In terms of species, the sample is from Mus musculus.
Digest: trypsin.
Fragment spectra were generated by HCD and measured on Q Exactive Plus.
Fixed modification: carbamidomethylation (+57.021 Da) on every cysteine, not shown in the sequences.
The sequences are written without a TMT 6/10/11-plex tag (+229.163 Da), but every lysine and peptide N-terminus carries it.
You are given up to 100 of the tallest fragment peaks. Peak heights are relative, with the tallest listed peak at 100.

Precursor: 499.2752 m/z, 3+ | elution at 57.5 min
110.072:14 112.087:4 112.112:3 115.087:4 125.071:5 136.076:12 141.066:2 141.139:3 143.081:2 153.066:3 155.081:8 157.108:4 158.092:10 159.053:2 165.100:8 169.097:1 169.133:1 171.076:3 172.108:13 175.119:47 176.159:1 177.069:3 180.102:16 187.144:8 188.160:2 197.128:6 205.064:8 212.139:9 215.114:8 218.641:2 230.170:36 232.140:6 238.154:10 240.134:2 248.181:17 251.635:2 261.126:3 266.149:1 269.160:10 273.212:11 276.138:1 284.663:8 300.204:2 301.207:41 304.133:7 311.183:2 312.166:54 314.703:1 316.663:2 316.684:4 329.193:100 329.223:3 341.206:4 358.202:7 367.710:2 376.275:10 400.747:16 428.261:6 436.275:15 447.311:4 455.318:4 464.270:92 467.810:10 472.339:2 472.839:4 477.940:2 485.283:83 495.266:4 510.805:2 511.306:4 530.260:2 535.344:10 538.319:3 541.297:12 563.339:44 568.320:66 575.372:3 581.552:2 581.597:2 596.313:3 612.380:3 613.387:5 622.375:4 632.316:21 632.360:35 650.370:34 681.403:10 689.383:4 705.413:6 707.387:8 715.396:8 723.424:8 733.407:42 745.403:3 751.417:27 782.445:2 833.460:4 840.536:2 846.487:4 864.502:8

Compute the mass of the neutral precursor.
1494.804 Da, the result of (m/z minus 1.00728) times 3.

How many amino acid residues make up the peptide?
Length: 12 residues.

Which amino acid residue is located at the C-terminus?
Arginine (R).

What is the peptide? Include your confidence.
AYVSTLM[+15.9949]GVPGR (prob. 99%)

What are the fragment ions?
329.193 (y_3); 464.270 (b_2); 485.283 (y_5); 568.320 (y_6-CH4SO); 312.166 (y_3-NH3); 175.119 (y_1); 563.339 (b_3); 733.407 (b_5-H2O); 301.207 (b_1); 230.170 (cleaved tag); 632.360 (b_4-H2O); 650.370 (b_4); 751.417 (b_5); 632.316 (y_6); 436.275 (a_2); 136.076 (imm(Y)); 273.212 (a_1); 681.403 (y_7-CH4SO); 535.344 (a_3); 158.092 (y_1-NH3); 205.064 (int. M[+15.9949]G); 215.114 (y_2-NH3); 723.424 (a_5); 155.081 (int. PG); 864.502 (b_6); 284.663 (y_6-CH4SO++); 165.100 (y_3++); 304.133 (int. M[+15.9949]GV); 428.261 (y_4); 232.140 (y_2); 197.128 (int. VP); 622.375 (a_4); 846.487 (b_6-H2O); 112.087 (imm(R-NH3)); 157.108 (y_1-H2O); 745.403 (y_7); 261.126 (int. LM[+15.9949]); 177.069 (int. M[+15.9949]G-CO); 477.940 (precursor-CH4SO+++); 316.663 (y_6++); 311.183 (y_3-H2O); 169.133 (int. VP-CO)

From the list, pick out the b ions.
b1, b2, b3, b4, b5 and b6.

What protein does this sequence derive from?
Eukaryotic translation initiation factor 3 subunit F (Eif3f, Q9DCH4), residues 219 to 230.

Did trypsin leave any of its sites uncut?
No missed cleavages.